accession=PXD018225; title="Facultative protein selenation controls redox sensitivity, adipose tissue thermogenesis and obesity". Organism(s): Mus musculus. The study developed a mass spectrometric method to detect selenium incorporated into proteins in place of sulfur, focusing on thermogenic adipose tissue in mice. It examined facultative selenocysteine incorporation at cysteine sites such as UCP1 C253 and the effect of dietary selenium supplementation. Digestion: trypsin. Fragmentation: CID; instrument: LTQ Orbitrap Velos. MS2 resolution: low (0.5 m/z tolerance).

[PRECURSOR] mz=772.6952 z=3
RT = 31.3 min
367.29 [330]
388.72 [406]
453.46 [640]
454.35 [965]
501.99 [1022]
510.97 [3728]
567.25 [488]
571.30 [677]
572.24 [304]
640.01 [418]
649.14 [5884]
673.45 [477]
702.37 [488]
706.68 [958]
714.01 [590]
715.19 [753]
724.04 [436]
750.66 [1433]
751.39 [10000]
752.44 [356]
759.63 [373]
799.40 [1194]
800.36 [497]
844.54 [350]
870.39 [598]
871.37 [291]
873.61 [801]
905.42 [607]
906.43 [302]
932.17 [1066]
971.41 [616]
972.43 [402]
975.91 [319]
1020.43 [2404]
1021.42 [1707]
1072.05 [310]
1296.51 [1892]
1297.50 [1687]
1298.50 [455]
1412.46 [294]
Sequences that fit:
#1 [TMT6plex]-HSPPQEDPC[Nethylmaleimide]TAC[Nethylmaleimide]GPLER, 99%
Modifications: a TMT 6/10/11-plex tag on the N-terminus, N-ethylmaleimide on C9 and N-ethylmaleimide on C12
Matched intensity: 66%
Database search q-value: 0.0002
Source protein: Sphingomyelin phosphodiesterase 2 (Smpd2, O70572)
Location: 283-299
Organism: Mus musculus
Measured neutral mass: 2315.064 Da
Peak assignments:
ion	m/z
y5	571.30
y6	799.40
y7	870.39
y8	971.41
y10	1296.51
y10^2	649.14
y11^2	706.68
y15^2	932.17
y16^2	975.91
b1	367.29
b2	454.35
b5^2	388.72
b6	905.42
b6^2	453.46
b7	1020.43
b7^2	510.97
b9^2	673.45
b10^2	724.04
b12^2	873.61
b11-18^2 or b11-17^2	750.66
y5+i	572.24
y6+i	800.36
y7+i	871.37
b6+i	906.43
y8+i	972.43
b7+i	1021.42
y10+i	1297.50